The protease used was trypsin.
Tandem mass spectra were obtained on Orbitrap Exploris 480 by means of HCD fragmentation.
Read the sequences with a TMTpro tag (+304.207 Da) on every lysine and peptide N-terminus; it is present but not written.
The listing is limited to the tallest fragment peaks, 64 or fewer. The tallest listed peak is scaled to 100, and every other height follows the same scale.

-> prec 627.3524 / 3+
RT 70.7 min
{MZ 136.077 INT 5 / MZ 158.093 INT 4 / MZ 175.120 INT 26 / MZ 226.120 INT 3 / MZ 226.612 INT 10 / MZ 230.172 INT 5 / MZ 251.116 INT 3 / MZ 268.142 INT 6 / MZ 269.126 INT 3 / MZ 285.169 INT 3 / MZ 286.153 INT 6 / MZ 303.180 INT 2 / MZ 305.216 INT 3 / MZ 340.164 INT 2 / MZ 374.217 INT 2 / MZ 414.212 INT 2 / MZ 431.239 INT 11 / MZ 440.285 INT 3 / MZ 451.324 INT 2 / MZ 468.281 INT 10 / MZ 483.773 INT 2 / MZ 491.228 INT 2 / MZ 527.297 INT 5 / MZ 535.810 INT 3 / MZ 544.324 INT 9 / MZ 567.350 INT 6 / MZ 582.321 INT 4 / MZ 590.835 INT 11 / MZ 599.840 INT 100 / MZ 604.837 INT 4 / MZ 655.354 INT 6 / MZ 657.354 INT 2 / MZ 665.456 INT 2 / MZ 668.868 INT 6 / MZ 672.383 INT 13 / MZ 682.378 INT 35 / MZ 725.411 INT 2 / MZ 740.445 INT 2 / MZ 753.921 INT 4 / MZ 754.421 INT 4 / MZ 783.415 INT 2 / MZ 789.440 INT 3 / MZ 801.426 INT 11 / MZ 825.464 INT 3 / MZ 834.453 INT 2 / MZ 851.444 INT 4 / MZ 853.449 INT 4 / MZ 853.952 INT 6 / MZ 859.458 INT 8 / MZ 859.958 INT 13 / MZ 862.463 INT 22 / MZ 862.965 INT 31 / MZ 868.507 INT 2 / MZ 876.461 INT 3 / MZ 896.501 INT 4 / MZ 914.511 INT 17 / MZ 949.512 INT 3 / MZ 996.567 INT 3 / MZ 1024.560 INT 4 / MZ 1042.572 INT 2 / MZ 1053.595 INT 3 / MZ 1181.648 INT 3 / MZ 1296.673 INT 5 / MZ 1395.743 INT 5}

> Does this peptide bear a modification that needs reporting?
None to report.

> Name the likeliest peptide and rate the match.
YVDQRLEQLGAQR (confidence 0.99)

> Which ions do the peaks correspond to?
- 175.120: y1 +R
- 303.180: y2 +Q
- 374.217: y3 +A
- 431.239: y4 +G
- 544.324: y5 +L
- 672.383: y6 +Q
- 801.426: y7 +E
- 914.511: y8 +L
- 535.810: y9++ +R
- 599.840: y10++ +Q
- 657.354: y11++ +D
- 468.281: b1 +Y
- 567.350: b2 +V
- 682.378: b3 +D
- 483.773: b5++ +QR
- 604.837: b7++ +LE
- 668.868: b8++ +Q
- 725.411: b9++ +L
- 753.921: b10++ +G
- 789.440: b11++ +A
- 158.093: y1-NH3
- 285.169: y2-H2O
- 286.153: y2-NH3
- 414.212: y4-NH3
- 527.297: y5-NH3
- 655.354: y6-NH3
- 783.415: y7-H2O
- 896.501: y8-H2O
- 1053.595: y9-NH3
- 1181.648: y10-NH3
- 590.835: y10-H2O++
- 1296.673: y11-NH3
- 1395.743: y12-NH3
- 949.512: b5-NH3
- 440.285: a1
- 136.077: imm Y
- 305.216: intact tag
- 754.421: b10++ isotope

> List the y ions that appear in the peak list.
y1, y2, y3, y4, y5, y6, y7, y8, y9, y10 and y11.

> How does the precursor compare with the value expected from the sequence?
theoretical_mz=627.3485; error=+6.2 ppm.

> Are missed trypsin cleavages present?
Yes, 1; the enzyme did not cut after R5.